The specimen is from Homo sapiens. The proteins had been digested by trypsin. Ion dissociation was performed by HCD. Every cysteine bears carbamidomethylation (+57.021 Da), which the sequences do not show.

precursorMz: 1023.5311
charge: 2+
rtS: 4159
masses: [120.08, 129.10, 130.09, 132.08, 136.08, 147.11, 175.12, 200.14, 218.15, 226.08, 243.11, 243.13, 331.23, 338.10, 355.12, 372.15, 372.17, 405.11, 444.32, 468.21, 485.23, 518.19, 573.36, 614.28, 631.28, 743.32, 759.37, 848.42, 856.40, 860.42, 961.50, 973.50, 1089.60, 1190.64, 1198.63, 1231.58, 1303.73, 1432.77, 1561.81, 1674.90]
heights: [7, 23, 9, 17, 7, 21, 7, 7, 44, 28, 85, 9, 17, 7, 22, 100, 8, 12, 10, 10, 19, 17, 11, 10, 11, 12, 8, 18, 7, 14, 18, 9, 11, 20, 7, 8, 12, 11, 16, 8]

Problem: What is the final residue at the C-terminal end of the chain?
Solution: K, that is, lysine.

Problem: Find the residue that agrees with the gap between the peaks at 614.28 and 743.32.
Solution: Measured gap 129.04 versus residue mass 129.04: a match to glutamate (E).

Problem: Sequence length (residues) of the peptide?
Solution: 17 amino acid residues.

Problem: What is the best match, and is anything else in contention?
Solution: NQEIEELTKICDELIAK (confidence 99%)

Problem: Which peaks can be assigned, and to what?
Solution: 129.10: y1-H2O, 130.09: y1-NH3, 147.11: y1, 200.14: y2-H2O, 218.15: y2, 226.08: b2-NH3, 243.11: b2, 243.13: EI internal, 331.23: y3, 355.12: b3-NH3, 372.15: b3, 372.17: EIE internal, 405.11: CDE internal, 444.32: y4, 468.21: b4-NH3, 485.23: b4, 518.19: ICDE internal, 573.36: y5, 614.28: b5, 743.32: b6, 848.42: y7, 856.40: b7, 961.50: y8, 1089.60: y9, 1190.64: y10, 1198.63: b10, 1303.73: y11, 1432.77: y12, 1561.81: y13, 1674.90: y14

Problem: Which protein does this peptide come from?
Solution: Transforming acidic coiled-coil-containing protein 1 (TACC1, O75410), residues 784 to 800.